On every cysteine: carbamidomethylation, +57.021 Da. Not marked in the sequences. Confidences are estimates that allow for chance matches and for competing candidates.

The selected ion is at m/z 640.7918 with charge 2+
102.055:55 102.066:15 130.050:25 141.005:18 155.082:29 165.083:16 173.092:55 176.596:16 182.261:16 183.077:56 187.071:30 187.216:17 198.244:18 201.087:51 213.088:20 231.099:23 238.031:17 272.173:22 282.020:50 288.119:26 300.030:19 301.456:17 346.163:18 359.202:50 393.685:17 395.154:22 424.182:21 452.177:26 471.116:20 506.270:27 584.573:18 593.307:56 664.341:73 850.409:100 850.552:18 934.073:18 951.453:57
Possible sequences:
- EAETGEASFSPR, 99%
PTMs: none | Chemical formula: C53H81N15O22 | Matched intensity: 61% | Source protein: SPX domain-containing protein (CHLRE_09g402775v5, A0A2K3DF66) | Neutral mass: 1279.569 Da | Residues whose order the peaks leave open: E1-A2, G5-E6, P11-R12
Matched peaks: 850.409 (y8); 664.341 (y6); 951.453 (y9); 183.077 (b2-H2O); 593.307 (y5); 102.055 (a1); 173.092 (a2); 201.087 (b2); 359.202 (y3); 187.071 (int GE); 506.270 (y4); 288.119 (int ETG); 231.099 (int ET); 272.173 (y2); 213.088 (int ET-H2O)

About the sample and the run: The sample is from Chlamydomonas reinhardtii. enzyme=trypsin. Run on Q Exactive.